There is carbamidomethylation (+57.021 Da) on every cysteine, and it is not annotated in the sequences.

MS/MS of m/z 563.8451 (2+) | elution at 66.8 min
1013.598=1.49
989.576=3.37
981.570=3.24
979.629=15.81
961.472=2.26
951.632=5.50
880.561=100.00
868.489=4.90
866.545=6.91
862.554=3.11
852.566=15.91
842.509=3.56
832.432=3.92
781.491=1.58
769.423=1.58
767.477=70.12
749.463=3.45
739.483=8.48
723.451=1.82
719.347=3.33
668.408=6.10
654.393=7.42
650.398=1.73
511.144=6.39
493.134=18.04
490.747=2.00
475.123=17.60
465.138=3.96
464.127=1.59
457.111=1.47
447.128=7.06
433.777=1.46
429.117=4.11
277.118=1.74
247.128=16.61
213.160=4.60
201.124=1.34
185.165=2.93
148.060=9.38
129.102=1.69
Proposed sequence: IPRSITVLVE, probability 0.99
Molecular formula: C51H91N13O15
Calculated mass: 1125.6758 Da
Precursor error: -0.1 ppm
Intensity explained: 73%
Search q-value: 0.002
From protein: DNA replication licensing factor MCM7 (MCM7, P33993)
Protein positions: 249-258
Residues whose order the peaks leave open: P2-T6
Assignments:
880.561,b8+
767.477,b7+
247.128,y2+
852.566,a8+
979.629,b9+
148.060,y1+
739.483,a7+
654.393,internal PRSITV
668.408,b6+
951.632,a9+
213.160,internal VL
749.463,b7-H2O+
862.554,b8-H2O+
185.165,internal VL-CO
650.398,b6-H2O+
1013.598,y9+
201.124,internal SI

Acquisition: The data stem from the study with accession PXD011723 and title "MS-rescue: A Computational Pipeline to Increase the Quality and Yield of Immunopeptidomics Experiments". Sample organism: Homo sapiens. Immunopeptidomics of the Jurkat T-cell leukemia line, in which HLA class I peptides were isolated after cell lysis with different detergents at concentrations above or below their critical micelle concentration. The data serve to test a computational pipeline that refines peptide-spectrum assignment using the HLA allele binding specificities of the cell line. The sample: strain: Jurkat; material: cells; health: T-cell acute lymphoblastic leukemia; treatment: lysis with Triton X-100; dose: 0.113% (w/v); detergent concentration: high relative to critical micelle concentration; extract: HLA class I immunoprecipitation (W6/32); fraction: pooled odd fractions. Enzyme: none (no digestion step). The instrument in this experiment was Orbitrap Fusion Lumos.